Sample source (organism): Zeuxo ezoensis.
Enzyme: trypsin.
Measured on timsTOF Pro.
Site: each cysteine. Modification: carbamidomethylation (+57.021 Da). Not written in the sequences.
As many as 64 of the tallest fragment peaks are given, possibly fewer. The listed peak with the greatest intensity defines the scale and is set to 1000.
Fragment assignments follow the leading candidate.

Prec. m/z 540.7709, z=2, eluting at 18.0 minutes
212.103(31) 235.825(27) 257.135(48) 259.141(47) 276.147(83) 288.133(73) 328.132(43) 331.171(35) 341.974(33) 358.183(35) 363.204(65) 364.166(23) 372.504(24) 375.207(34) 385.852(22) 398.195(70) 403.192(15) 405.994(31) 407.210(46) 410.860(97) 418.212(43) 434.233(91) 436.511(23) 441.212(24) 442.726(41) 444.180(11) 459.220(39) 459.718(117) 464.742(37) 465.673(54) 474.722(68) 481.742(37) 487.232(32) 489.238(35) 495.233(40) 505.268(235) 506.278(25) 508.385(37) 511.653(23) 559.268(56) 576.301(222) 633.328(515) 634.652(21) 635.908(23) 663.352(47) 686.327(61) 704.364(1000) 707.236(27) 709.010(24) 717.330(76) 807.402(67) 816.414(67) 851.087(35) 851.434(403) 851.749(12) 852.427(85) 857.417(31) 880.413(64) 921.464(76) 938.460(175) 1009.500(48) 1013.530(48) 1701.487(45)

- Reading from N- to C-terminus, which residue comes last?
  R = arginine.

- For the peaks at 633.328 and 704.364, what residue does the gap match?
  The separation is 71.036, consistent with alanine (A) at residue mass 71.037.

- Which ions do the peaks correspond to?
  363.204 = y3+ +STR, 434.233 = y4+ +A, 505.268 = y5+ +A, 576.301 = y6+ +A, 633.328 = y7+ +G, 704.364 = y8+ +A, 851.434 = y9+ +F, 938.460 = y10+ +S, 1009.500 = y11+ +A, 259.141 = y2-NH3+, 212.103 = b3-H2O+, 487.232 = b6-H2O+

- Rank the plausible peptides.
  AASFAGAAASTR
Confidence: 99%
Next best: -

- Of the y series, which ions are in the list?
  y3, y4, y5, y6, y7, y8, y9, y10 and y11.

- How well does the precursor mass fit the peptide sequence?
  The calculated m/z comes out at 540.7753, for an error of -8.1 ppm.

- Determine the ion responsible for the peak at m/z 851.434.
  m/z 851.434 is due to y9+, that is, the last 9 residues (FAGAAASTR), charge 1+.

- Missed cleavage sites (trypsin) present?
  No missed sites.